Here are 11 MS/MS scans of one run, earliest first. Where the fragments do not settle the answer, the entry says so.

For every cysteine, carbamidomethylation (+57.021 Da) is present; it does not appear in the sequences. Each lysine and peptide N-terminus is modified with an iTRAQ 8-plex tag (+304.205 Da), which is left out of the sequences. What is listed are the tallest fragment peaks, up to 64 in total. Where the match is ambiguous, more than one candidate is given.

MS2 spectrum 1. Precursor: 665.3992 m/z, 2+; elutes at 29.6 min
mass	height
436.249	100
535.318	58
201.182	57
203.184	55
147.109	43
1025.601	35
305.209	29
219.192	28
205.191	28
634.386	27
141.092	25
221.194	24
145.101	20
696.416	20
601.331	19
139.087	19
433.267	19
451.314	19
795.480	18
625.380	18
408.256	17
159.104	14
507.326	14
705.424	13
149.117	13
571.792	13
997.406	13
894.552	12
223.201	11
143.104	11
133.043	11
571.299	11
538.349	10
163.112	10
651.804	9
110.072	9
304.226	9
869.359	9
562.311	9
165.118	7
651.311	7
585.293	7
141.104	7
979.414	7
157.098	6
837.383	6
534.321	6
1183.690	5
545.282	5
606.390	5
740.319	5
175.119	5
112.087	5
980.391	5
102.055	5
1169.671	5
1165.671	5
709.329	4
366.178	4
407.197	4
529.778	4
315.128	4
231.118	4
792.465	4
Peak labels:
305.209,whole tag
408.256,a1
436.249,b1
451.314,y1
507.326,a2
535.318,b2
538.349,y2
606.390,a3
625.380,y3
634.386,b3
696.416,y4
705.424,b4
792.465,b5
795.480,y5
894.552,y6
Suggested sequence: MVVASSK, 0.99

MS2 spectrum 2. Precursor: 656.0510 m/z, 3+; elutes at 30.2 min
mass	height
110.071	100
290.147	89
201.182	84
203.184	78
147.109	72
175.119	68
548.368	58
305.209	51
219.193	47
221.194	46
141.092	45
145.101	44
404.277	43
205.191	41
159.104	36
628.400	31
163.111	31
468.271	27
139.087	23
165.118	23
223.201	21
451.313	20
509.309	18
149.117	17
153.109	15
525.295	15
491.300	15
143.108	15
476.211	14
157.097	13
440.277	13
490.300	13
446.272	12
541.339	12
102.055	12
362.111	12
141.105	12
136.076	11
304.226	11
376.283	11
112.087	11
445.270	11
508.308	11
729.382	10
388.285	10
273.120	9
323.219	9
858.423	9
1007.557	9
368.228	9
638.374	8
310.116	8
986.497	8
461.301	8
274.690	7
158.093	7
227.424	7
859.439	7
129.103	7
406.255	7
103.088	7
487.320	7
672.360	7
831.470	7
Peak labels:
102.055,Imm-E
136.076,Imm-Y
274.690,y2++
305.209,whole tag
440.277,a1
451.313,y1
468.271,b1
525.295,b2
548.368,y2
672.360,b3
729.382,b4
858.423,b5
986.497,b7
Suggested sequence: YGFGEAGKPK, 0.90

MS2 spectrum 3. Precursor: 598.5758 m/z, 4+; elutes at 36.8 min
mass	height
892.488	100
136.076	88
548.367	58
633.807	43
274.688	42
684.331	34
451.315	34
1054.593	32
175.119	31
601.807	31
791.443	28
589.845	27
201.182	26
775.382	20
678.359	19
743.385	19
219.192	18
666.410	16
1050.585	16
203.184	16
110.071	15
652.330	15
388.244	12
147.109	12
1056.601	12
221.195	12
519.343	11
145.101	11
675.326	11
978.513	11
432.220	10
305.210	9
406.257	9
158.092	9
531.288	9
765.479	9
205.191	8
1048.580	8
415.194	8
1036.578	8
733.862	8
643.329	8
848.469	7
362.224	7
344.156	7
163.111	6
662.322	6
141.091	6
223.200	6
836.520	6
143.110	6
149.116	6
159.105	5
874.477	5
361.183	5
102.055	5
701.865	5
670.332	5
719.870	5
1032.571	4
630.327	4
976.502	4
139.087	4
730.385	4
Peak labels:
102.055,Imm-E
136.076,Imm-Y
274.688,y2++
305.210,whole tag
451.315,y1
548.367,y2
633.807,b8++
675.326,b9-H2O++
684.331,b9++
733.862,b10++
775.382,b11-H2O++
Suggested sequence: M[Oxidation]RPPEGYDTVTLYPK, 0.90

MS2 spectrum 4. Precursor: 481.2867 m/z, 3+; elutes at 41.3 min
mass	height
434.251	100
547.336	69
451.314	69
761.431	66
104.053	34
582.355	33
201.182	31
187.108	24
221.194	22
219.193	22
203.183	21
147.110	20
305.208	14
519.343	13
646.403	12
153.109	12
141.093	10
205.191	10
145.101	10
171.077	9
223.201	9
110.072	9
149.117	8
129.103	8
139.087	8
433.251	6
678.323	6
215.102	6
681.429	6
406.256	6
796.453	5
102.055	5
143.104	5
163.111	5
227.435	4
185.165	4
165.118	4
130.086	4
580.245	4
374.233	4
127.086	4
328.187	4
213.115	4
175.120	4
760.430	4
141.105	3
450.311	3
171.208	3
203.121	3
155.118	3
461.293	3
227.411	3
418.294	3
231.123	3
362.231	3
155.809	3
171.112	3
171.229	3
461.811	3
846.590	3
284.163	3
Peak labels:
102.055,Imm-E
104.053,Imm-M
187.108,int(VD-CO)
215.102,int(VD)
305.208,whole tag
328.187,int(LVD)
406.256,a1
434.251,b1
451.314,y1
519.343,a2
547.336,b2
582.355,y2
646.403,b3
681.429,y3
761.431,b4
796.453,y4
Suggested sequence: ELVDVMK, 0.99

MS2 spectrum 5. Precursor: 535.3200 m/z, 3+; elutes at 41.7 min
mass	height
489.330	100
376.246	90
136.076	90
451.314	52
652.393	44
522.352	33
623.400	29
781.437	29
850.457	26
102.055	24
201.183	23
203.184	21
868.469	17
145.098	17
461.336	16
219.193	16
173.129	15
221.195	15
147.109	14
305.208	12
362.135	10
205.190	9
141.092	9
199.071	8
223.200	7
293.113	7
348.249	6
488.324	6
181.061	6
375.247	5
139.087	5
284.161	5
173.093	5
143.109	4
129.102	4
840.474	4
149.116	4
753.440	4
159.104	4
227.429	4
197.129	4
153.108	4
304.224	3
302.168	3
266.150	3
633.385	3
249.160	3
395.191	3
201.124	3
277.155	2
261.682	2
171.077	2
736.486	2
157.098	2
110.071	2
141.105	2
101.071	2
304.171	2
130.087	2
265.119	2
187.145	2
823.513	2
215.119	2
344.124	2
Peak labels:
102.055,Imm-E
136.076,Imm-Y
173.093,int(TA)
173.129,int(SL-CO)
201.124,int(SL)
249.160,int(LY-CO)
261.682,y2++
265.119,int(YE-CO)
277.155,int(LY)
284.161,int(SLT-H2O)
293.113,int(YE)
302.168,int(SLT)
305.208,whole tag
348.249,a1
376.246,b1
451.314,y1
461.336,a2
489.330,b2
522.352,y2
623.400,y3
652.393,b3
736.486,y4
753.440,a4
781.437,b4
823.513,y5
840.474,a5
850.457,b5-H2O
868.469,b5
Suggested sequence: ALYESLTAK, 0.99

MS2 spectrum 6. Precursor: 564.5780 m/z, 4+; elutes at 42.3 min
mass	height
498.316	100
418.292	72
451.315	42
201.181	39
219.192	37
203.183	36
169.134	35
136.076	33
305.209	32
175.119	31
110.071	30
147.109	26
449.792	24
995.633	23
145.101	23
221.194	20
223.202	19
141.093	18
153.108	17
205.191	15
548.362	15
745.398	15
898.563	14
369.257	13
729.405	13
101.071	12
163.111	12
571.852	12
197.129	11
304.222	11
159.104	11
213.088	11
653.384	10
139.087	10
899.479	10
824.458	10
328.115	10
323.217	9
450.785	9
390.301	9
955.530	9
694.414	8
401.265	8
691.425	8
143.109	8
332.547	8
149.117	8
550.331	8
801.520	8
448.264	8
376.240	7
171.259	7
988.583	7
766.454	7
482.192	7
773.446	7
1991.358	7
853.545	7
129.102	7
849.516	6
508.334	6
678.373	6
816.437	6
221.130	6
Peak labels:
305.209,whole tag
332.547,y6+++
390.301,a1
401.265,y4++
418.292,b1
448.264,int(PPPR)
449.792,y5++
451.315,y1
498.316,y6++
548.362,y2
745.398,b4
801.520,y4
816.437,b5
898.563,y5
899.479,b6-H2O
995.633,y6
Suggested sequence: LPDDATFPVPPPRPK, 0.99

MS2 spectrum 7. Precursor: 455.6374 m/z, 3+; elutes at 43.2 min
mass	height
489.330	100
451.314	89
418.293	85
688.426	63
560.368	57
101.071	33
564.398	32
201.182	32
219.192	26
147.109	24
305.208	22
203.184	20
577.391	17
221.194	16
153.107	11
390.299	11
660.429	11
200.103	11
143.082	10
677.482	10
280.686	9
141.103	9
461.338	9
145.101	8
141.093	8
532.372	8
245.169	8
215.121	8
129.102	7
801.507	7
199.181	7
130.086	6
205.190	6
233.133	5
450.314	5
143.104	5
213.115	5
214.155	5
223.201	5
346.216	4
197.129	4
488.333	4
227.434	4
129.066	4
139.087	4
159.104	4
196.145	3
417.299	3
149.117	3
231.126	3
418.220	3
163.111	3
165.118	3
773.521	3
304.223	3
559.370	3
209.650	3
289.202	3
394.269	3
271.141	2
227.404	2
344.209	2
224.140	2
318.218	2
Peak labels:
101.071,Imm-Q
143.082,int(AA)
200.103,int(AQ)
305.208,whole tag
390.299,a1
418.293,b1
451.314,y1
461.338,a2
489.330,b2
532.372,a3
560.368,b3
564.398,y2
660.429,a4
677.482,y3
688.426,b4
801.507,b5
Suggested sequence: LAAQLIK, 0.99

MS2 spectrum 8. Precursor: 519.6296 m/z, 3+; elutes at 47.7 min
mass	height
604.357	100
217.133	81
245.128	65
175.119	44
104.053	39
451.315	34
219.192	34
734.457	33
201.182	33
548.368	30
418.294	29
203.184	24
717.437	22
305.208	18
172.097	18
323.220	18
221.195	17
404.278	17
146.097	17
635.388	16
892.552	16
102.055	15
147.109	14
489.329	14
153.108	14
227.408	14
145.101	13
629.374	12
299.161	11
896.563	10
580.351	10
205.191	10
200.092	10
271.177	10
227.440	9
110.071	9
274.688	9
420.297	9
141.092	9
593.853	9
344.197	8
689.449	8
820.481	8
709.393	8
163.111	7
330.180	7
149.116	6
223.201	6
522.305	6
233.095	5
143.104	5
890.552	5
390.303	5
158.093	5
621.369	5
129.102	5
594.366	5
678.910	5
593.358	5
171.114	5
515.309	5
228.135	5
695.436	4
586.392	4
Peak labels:
102.055,Imm-E
104.053,Imm-M
305.208,whole tag
390.303,a1
418.294,b1
451.315,y1
489.329,b2
580.351,y2
604.357,b3
709.393,y3
717.437,b4
Suggested sequence: LADLMEEK, 0.99

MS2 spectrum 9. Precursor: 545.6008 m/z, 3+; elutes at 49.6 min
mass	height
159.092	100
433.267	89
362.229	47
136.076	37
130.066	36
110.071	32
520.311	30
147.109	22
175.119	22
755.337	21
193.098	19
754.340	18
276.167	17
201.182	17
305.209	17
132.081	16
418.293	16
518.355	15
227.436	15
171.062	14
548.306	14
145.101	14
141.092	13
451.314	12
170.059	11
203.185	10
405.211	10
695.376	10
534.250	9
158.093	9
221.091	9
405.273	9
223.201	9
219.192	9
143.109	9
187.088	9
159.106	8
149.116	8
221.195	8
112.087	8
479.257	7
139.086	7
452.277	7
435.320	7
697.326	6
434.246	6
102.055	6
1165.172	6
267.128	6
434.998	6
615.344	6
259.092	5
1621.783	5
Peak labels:
102.055,Imm-E
112.087,Imm-R-NH3
136.076,Imm-Y
158.093,y1-NH3
159.092,Imm-W
175.119,y1
276.167,y2
362.229,b1
405.211,y3
520.311,a2
534.250,y4
548.306,b2
695.376,b3
697.326,y5
754.340,y6
Suggested sequence: GWFWGYEETR, 0.99

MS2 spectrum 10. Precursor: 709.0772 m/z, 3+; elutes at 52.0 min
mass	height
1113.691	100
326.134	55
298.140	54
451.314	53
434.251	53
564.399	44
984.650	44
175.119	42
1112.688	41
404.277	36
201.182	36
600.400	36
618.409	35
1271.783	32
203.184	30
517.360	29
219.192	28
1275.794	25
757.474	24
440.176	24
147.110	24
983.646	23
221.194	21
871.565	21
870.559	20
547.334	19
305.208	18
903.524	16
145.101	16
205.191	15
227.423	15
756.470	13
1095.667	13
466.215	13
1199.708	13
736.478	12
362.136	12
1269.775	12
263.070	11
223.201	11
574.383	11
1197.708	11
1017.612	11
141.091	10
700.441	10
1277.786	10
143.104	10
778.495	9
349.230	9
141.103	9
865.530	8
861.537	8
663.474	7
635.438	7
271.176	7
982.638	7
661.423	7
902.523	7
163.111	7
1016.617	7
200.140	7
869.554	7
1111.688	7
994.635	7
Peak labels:
305.208,whole tag
404.277,b1
451.314,y1
517.360,b2
564.399,y2
600.400,b3-H2O
618.409,b3
663.474,y3
778.495,y4
Suggested sequence: VLTPPMGTVM[Oxidation]DVLK, 0.70 or VLTPPM[Oxidation]GTVMDVLK, 0.25
The site of the modification is ambiguous.
Likely also present: ELLGQGLLLR [z=2] - y1 175.119, b2 547.334, y7 756.470, y8 869.554, b6 902.523, y9 982.638

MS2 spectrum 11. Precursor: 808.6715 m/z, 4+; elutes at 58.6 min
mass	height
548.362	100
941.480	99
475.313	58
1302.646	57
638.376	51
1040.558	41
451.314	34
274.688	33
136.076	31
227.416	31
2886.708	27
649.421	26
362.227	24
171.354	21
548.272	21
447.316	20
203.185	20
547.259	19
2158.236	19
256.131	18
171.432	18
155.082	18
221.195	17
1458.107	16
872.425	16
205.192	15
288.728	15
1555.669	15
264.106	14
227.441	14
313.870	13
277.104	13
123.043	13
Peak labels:
136.076,Imm-Y
155.082,int(PG)
274.688,y2++
362.227,b1
447.316,a2
451.314,y1
475.313,b2
548.362,y2
638.376,b3
649.421,y3
941.480,b6
1040.558,b7
1302.646,b9
Suggested sequence: GIYTSDVFDLFPGTYQTLEMTPK, 0.90

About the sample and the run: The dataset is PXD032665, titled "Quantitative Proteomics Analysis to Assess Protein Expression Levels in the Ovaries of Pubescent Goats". Sample organism: Capra hircus. The sample: strain: Anhui white goat; material: ovary; itraq mix: prepubertal and pubertal ovaries. The protease here was trypsin. The instrument used was Q Exactive HF.